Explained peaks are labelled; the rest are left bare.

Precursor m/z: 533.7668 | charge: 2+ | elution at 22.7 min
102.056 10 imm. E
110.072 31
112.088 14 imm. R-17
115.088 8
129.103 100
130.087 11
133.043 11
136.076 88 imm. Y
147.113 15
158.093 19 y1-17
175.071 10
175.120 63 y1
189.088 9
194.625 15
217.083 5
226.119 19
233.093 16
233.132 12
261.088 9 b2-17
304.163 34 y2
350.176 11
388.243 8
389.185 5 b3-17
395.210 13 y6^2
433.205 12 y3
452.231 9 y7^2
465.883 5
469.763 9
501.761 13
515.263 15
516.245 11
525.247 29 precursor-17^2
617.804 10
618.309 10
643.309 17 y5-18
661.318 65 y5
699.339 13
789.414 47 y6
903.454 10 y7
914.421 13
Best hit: YNKEVEER - 99%
Mods: none | Chemical formula: C45H71N13O17 | Mass error: +9.3 ppm | Matched intensity: 54% | From protein: Centromere protein F (CENPF, P49454) | Taxon: Homo sapiens | Residues the ladder does not order: E4-V5

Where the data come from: Taxon: Homo sapiens. Conditions of this sample: material: cell line; strain: IOSE397. Protein digestion was performed with trypsin. Fragmentation | HCD.